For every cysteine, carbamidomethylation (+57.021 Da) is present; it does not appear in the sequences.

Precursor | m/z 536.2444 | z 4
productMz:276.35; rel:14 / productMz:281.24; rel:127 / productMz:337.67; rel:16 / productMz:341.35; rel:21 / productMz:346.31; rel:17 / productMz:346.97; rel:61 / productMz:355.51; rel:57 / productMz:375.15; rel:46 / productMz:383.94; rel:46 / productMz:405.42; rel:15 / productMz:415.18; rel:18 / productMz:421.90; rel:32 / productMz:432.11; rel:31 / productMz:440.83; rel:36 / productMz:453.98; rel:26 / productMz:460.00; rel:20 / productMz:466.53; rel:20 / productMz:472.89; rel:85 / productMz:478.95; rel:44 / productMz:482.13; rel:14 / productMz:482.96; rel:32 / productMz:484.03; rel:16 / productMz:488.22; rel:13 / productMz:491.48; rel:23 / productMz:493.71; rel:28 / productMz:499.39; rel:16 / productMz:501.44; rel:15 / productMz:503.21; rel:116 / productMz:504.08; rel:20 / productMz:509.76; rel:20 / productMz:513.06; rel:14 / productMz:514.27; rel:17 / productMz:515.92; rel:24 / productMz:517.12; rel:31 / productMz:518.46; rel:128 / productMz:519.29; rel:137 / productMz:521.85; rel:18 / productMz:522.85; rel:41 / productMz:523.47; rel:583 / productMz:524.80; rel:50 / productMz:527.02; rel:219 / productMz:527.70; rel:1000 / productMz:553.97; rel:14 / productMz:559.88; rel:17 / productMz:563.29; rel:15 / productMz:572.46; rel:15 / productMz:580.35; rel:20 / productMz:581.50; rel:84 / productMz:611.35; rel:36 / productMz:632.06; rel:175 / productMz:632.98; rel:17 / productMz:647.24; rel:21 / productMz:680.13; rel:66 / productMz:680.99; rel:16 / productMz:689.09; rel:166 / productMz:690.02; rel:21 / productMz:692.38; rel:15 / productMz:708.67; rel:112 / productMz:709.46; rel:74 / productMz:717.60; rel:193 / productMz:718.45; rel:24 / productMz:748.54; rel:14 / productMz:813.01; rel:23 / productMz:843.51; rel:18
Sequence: QHAENEGNTEKQEEIEEK
Certainty: 99%
Theoretical neutral mass: 2140.9509 Da
Error: -1.1 ppm
Backbone bonds with an ion: 6 of 17
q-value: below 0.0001
Residues the ladder does not order: Q1-E6, E10-E13, I15-K18
Assignments: 440.83 b8^2 | 472.89 y12-H2O^3 or y12-NH3^3 | 491.48 b9^2 | 518.46 y4 | 581.50 y9^2 | 632.06 y10^2 | 647.24 y5 | 689.09 y11^2 | 717.60 y12^2 | 813.01 b14^2

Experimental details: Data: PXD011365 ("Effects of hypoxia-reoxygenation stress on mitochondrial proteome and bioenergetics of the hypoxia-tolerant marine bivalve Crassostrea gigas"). Sample origin: Magallana gigas. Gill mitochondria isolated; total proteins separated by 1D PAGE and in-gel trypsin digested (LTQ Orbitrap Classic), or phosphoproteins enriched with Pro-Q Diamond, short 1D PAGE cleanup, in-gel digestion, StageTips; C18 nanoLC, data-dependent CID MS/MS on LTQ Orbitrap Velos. The digestion used trypsin. Fragment tolerance: 0.5 m/z.